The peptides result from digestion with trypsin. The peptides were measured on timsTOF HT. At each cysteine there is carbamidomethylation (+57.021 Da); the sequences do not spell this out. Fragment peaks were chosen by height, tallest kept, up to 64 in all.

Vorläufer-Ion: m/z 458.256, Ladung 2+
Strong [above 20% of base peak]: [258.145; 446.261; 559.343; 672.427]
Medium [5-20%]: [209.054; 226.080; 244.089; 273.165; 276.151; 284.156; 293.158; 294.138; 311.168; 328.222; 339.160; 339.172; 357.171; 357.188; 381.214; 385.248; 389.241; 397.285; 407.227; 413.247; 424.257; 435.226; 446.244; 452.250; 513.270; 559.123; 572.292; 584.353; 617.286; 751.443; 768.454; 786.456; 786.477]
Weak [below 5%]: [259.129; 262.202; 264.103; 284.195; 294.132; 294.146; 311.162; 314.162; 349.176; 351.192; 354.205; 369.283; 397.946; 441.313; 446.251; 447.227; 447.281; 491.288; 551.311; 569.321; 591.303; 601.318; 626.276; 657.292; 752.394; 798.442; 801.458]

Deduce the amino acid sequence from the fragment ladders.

Precursor record: m/z 458.256 | charge 2+ | neutral mass 914.497 Da.

y series read C-terminus first; origin at water plus a proton (19.018):
y2 276.151: +257.133 = a mass that would fit A + W, or E + K, or R + T
y3 389.241: +113.090 = L/I
y4 446.261: +57.020 = G
y5 559.343: +113.082 = L/I
y6 672.427: +113.084 = L/I
y7 786.477: +114.050 = N
Step from the final y ion to the whole peptide (MH+): 129.03 = E

b series read N-terminus first; origin at a proton (1.007):
b2 244.089: +243.082 = a mass that would fit D + Q, or E + N, or G + W
b3 357.171: +113.082 = L/I

Reading, N- to C-terminus: ENLLGL[257.133 Da] (unresolved stretches are given as masses). Mass does not tell L from I, so L stands for either.

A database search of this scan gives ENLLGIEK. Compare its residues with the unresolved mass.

The gap of 257.133 is EK, calculated 257.138.
The peptide's calculated mass is 914.507 Da.

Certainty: confident, 99%
Assignments: 446.26 is y4, 559.34 is y5, 672.43 is y6, 258.15 is y2-H2O, 244.09 is b2, 389.24 is y3, 276.15 is y2, 339.17 is b3-H2O, 452.25 is b4-H2O, 786.48 is y7, 357.17 is b3, 226.08 is b2-H2O, 768.45 is y7-H2O, 752.39 is b7-NH3, 259.13 is y2-NH3, 284.20 is LLG internal